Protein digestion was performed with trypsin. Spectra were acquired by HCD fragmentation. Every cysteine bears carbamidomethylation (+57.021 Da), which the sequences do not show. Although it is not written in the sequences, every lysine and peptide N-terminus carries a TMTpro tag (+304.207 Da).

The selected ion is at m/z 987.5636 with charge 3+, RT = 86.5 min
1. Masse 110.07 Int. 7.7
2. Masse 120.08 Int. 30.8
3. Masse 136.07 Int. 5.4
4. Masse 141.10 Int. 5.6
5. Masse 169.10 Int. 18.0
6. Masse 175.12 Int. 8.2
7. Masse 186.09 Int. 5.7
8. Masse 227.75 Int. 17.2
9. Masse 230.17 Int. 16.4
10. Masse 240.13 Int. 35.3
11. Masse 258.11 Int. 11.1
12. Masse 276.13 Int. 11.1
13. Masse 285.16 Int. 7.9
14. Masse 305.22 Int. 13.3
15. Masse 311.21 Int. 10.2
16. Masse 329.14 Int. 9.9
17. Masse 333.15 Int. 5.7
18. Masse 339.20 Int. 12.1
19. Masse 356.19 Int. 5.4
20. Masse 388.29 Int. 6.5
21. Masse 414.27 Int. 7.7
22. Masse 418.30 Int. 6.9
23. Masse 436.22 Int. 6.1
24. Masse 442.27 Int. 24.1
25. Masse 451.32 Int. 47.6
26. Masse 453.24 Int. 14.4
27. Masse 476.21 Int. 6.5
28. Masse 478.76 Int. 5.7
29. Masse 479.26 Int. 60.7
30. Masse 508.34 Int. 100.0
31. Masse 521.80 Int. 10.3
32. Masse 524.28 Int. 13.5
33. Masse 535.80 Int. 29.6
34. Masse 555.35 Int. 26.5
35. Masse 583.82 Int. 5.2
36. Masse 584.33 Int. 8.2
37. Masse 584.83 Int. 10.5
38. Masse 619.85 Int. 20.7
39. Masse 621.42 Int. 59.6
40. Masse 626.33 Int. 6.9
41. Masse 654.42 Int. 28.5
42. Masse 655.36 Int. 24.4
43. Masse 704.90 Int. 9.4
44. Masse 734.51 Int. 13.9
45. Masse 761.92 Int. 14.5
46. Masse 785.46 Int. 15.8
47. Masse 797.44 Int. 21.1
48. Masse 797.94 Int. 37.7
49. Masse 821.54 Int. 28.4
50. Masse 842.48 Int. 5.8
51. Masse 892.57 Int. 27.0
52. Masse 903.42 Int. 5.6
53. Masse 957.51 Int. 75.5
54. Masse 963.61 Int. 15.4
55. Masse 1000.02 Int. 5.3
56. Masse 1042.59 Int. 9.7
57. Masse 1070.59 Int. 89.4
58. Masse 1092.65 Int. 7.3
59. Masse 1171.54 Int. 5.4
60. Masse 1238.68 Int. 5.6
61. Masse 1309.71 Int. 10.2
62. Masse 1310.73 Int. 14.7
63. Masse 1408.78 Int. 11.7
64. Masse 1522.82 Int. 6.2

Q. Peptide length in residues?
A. The peptide is 23 residues long.

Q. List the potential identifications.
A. HLVMGDIPAAVNAFQEAASLLGK (90%)

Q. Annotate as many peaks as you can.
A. Imm-H = 110.07, Imm-F = 120.08, PA-CO internal = 141.10, PA internal = 169.10, NA internal = 186.09, PAA internal = 240.13, QE internal = 258.11, FQ internal = 276.13, AVN internal = 285.16, cleaved tag = 305.22, QEA internal = 329.14, NAF internal = 333.15, PAAV internal = 339.20, AAVN internal = 356.19, a1+ = 414.27, b1+ = 442.27, y1+ = 451.32, PAAVN internal = 453.24, AFQE internal = 476.21, b6++ = 479.26, y2+ = 508.34, PAAVNA internal = 524.28, b7++ = 535.80, b2+ = 555.35, b8++ = 584.33, b8++ isotope = 584.83, b9++ = 619.85, y3+ = 621.42, b3+ = 654.42, b10++ = 655.36, b11++ = 704.90, y4+ = 734.51, b12++ = 761.92, b4+ = 785.46, b13++ = 797.44, b13++ isotope = 797.94, y5+ = 821.54, b5+ = 842.48, y6+ = 892.57, b6+ = 957.51, y7+ = 963.61, a7+ = 1042.59, b7+ = 1070.59, y8+ = 1092.65, b9+ = 1238.68, b10+ = 1309.71, b11+ = 1408.78, b12+ = 1522.82